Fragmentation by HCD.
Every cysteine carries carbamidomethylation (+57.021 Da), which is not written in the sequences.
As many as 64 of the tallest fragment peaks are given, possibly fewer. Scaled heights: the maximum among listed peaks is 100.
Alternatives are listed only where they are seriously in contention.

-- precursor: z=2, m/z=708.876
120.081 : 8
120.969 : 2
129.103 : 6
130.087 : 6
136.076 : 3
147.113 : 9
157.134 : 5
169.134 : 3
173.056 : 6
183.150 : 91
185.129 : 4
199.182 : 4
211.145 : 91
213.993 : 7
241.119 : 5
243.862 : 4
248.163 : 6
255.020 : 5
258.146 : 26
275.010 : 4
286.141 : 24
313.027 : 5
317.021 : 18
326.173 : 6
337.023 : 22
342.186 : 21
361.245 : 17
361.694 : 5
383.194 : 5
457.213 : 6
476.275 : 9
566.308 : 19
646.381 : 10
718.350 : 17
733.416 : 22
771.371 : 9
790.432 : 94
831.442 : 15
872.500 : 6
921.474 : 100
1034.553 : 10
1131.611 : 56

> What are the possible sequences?
DGLPLMGSGIDLTK
Reliability: very strong

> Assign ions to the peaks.
129.103 → y1-H2O
130.087 → y1-NH3
147.113 → y1
173.056 → b2
183.150 → LP-CO internal
211.145 → LP internal
248.163 → y2
258.146 → a3
286.141 → b3
342.186 → PLM internal
361.245 → y3
383.194 → b4
476.275 → y4
566.308 → y11^2+
646.381 → y6
733.416 → y7
771.371 → b8
790.432 → y8
921.474 → y9
1034.553 → y10
1131.611 → y11